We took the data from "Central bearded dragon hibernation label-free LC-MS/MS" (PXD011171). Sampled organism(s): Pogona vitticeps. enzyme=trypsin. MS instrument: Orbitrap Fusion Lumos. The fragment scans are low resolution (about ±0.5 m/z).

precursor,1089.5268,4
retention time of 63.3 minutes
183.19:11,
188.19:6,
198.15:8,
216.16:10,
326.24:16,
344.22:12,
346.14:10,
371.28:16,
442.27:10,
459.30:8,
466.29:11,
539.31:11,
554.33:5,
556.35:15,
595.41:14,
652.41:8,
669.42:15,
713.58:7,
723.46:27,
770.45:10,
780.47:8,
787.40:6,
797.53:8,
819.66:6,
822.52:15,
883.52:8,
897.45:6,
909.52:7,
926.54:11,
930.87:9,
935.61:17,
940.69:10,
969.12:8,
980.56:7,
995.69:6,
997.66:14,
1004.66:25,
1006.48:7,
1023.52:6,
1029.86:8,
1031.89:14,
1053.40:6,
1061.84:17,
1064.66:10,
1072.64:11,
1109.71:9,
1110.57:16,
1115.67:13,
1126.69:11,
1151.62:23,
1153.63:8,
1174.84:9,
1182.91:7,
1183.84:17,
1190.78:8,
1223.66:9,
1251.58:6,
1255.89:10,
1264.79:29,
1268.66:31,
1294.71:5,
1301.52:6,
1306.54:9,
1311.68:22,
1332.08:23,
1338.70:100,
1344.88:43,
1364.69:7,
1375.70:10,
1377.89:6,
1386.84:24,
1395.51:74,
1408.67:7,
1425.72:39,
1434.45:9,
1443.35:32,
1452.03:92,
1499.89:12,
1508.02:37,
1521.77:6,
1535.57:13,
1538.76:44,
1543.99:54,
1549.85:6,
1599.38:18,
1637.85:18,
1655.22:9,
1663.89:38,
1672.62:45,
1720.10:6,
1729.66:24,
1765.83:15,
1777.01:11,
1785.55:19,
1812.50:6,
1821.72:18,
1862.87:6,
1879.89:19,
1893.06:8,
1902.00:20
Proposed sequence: NTQPIC[+57.0215]ANLQEAILTC[+57.0215]YNENKNQVLNC[+57.0215]SELVKEYQR (confident)
Elemental formula: C183H296N54O63S3 | Calculated monoisotopic mass: 4354.0780 Da | Mass error: +0.0 ppm | Share of listed intensity explained: 54%
Fragment ions: a2 (188.19); b2-H2O (198.15); b2 (216.16); b3-H2O (326.24); b3 (344.22); y3 (466.29); b5 (554.33); y4 (595.41); y11++ (713.58); y5 (723.46); y13++ (819.66); y6 (822.52); y14++ (883.52); y7 (935.61); y15++ (940.69); y16++ (1004.66); y25+++ (1029.86); y17++ (1061.84); y8 (1064.66); y26+++ (1072.64); y9 (1151.62); b11-H2O (1251.58); y20++ (1264.79); y10-NH3 (1294.71); y10 (1311.68); y21++ (1344.88); y22++ (1395.51); y11 (1425.72); y23++ (1452.03); y24++ (1508.02); y12-NH3 (1521.77); y12 (1538.76); y25++ (1543.99); b14-NH3 (1549.85); y26-H2O++ (1599.38); y13 (1637.85); y27++ (1672.62); y28-H2O++ (1720.10); y14 (1765.83); y29-H2O++ (1777.01); y30-H2O++ (1812.50); y30++ (1821.72); y15-NH3 (1862.87); y15 (1879.89)